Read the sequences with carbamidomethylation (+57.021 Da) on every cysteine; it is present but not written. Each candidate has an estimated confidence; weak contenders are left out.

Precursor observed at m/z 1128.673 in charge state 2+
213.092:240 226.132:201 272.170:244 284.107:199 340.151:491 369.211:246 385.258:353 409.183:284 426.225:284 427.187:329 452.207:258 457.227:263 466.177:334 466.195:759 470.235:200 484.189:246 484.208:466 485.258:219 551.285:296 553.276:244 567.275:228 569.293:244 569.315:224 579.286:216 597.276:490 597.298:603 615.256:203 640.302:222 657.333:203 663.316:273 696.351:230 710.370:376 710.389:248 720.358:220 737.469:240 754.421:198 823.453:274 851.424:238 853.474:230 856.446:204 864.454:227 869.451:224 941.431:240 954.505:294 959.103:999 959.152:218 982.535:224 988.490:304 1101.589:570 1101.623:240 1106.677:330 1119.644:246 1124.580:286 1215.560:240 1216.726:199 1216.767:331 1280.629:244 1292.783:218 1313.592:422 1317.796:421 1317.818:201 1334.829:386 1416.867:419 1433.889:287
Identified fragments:
385.26: y3
1334.83: y12
1433.89: y13
959.10: y18(2+)
340.15: b3
427.19: b4
484.21: b5
597.30: b6
710.37: b7
823.45: b8
1216.77: y11-17
1317.80: y12-17
1416.87: y13-17
466.20: b5-18
579.29: b6-18
569.29: a6
Candidate peptides: {"(pyro)-QLDSGLLLVTGPLVINRVPLR": "90%"}
Elemental formula: C103H178N28O28
Monoisotopic mass: 2255.3365 Da
Share of listed intensity explained: 36%
From protein: Large ribosomal subunit protein eL6 (Rpl6, P47911)
Position in protein: 175-195
Taxon: Mus musculus
Neutral mass: 2255.331 Da
Residues the ladder does not order: Q1-D3, T10-V18, P19-R21

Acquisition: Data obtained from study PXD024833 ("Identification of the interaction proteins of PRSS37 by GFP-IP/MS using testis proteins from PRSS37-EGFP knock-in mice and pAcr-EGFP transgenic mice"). Material from Mus musculus was analysed. The study seeks interaction partners of the testis serine protease PRSS37. GFP immunoprecipitations from testis lysates of PRSS37-EGFP knock-in heterozygous mice (three) were compared with those from pAcr-EGFP transgenic mice (three), which served as negative controls for nonspecific binding to anti-GFP beads. Conditions of this sample: material: testis; genotype: PRSS37-EGFP knock-in heterozygous; extract: anti-GFP immunoprecipitation. Digestion: trypsin. Mass spectrometer: TripleTOF 5600.